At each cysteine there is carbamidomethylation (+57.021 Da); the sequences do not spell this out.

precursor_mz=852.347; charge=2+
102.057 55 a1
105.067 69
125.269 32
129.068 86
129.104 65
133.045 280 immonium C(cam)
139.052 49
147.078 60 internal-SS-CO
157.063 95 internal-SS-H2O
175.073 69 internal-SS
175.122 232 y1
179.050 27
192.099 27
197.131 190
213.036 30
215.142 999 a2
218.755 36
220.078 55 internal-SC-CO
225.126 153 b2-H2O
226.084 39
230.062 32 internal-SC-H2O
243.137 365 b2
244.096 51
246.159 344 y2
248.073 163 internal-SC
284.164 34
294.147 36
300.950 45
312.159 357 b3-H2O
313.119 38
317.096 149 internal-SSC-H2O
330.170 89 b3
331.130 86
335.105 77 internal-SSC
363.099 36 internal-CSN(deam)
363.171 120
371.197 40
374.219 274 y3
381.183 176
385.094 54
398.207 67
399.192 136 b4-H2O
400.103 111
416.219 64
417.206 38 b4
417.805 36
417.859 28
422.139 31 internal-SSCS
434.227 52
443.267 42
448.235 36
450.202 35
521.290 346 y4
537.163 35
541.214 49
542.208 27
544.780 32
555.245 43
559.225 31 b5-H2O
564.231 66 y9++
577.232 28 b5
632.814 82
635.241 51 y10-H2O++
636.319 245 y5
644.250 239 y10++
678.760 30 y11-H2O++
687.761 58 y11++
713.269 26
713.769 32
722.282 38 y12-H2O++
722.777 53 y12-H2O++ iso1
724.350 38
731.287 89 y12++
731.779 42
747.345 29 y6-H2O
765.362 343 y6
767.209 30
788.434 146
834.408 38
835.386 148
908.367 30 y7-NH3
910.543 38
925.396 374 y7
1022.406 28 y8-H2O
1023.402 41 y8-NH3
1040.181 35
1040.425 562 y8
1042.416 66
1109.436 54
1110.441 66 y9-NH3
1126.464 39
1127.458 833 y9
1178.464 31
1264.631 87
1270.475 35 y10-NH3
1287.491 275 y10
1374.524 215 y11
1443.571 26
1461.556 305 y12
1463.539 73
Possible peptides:
1. EISSCSN(deam)CEDFQAR: 0.99
PTMs: deamidation on N7
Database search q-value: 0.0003
Precursor neutral mass: 1702.679 Da
Order not fixed by the main ion series: E1-I2

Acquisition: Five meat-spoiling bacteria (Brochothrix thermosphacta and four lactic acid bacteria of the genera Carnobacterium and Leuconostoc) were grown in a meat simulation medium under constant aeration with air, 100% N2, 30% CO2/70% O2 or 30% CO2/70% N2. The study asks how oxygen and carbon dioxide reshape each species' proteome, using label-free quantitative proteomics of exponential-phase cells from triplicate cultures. Recorded for this sample: material: bacterial cells; medium: meat simulation medium; time: exponential growth phase. Digestion: trypsin. Measured on Q Exactive HF-X (HCD).